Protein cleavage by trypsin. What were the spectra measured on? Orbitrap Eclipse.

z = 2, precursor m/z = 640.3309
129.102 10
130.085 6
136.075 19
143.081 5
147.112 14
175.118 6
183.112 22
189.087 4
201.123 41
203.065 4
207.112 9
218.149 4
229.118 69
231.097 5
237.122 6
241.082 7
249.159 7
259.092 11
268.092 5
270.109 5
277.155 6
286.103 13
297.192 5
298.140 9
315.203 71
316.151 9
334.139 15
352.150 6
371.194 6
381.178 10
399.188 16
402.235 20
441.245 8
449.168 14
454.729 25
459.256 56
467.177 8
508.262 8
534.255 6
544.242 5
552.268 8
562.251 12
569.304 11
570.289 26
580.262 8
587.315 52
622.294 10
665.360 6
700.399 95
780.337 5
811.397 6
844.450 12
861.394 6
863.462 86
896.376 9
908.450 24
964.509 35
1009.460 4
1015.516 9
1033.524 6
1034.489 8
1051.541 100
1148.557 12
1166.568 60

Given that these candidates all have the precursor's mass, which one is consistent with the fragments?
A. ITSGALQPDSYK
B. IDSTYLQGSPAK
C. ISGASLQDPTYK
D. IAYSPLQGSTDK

The answer is B.

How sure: 0.99
What each peak is:
y10 1051.541
y7 700.399
y8 863.462
y3 315.203
b2 229.118
y11 1166.568
y5 459.256
y6 587.315
a2 201.123
y9 964.509
y6-NH3 570.289
y4 402.235
imm Y 136.075
b4-H2O 399.188
internal STY-H2O 334.139
y1 147.112
y11-H2O 1148.557
b5-H2O 562.251
y6-H2O 569.304
y1-H2O 129.102
b3-H2O 298.140
b3 316.151
b5 580.262
a5 552.268
internal DSTY 467.177
y5-H2O 441.245
internal YL-CO 249.159
y1-NH3 130.085
y10-H2O 1033.524
internal STY 352.150
internal YL 277.155
b8-NH3 861.394
y3-H2O 297.192
y2 218.149
internal DS 203.065
internal ST 189.087